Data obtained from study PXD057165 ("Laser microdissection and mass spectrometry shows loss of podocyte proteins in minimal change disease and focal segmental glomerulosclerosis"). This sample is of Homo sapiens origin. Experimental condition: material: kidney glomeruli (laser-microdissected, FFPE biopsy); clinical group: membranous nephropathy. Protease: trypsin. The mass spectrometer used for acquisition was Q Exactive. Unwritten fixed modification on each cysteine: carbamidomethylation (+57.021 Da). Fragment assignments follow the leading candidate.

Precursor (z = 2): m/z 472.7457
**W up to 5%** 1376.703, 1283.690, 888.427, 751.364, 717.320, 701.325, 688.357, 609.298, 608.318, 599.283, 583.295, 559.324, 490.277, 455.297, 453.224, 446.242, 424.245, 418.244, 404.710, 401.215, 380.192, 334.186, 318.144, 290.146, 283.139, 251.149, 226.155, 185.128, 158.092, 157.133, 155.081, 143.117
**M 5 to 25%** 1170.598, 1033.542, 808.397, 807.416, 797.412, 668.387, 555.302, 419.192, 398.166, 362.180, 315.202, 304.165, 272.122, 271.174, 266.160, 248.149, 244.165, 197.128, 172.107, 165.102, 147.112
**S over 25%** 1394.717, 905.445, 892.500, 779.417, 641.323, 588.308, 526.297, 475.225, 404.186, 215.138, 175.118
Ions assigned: y1 (147.112); y2 (244.165); y3 (315.202); y5 (526.297); y6 (641.323); y7 (797.412); b2 (304.165); b3 (419.192); b6 (701.325); y2-H2O (226.155); int(PNA) (283.139); int(PNAP) (380.192); int(DPNA) (398.166)
Top candidate: FK(fo)DPNAPK - probable
Molecular formula: C43H65N11O13; Matched intensity: 18%; Bond coverage: 6 of 7; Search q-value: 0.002; Precursor neutral mass: 943.477 Da; Order not shown by the fragments: P4-N5